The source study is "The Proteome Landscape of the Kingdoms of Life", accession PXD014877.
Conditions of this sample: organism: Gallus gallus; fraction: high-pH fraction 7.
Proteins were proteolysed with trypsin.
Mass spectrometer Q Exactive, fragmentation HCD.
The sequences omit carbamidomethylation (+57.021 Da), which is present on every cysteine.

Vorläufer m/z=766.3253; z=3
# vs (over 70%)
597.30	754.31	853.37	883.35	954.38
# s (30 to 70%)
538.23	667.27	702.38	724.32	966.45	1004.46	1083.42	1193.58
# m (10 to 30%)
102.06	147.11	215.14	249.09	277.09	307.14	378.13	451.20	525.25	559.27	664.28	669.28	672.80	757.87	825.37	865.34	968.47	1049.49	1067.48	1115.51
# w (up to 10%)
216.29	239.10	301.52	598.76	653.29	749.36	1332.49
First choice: IEHEGSAEITM(ox)EAESESGSCK - 99%
PTMs: oxidation on M11
Theoretical neutral mass: 2295.9471 Da
Bond coverage: 13 of 20
Neutral mass: 2295.954 Da
Stretches of unproven order: I1-S6, T10-M11, G18-S19
Matched peaks: 102.06 (Imm-E); 147.11 (y1); 215.14 (a2); 249.09 (internal TM(ox)); 277.09 (internal M(ox)E); 307.14 (y2); 378.13 (internal TM(ox)E); 451.20 (y4); 525.25 (b10-H2O++); 538.23 (y5); 598.76 (b11-H2O++); 653.29 (b6); 667.27 (y6); 724.32 (b7); 754.31 (y7); 825.37 (a8); 853.37 (b8); 865.34 (y8-H2O); 883.35 (y8); 954.38 (y9); 966.45 (b9); 1049.49 (b10-H2O); 1083.42 (y10)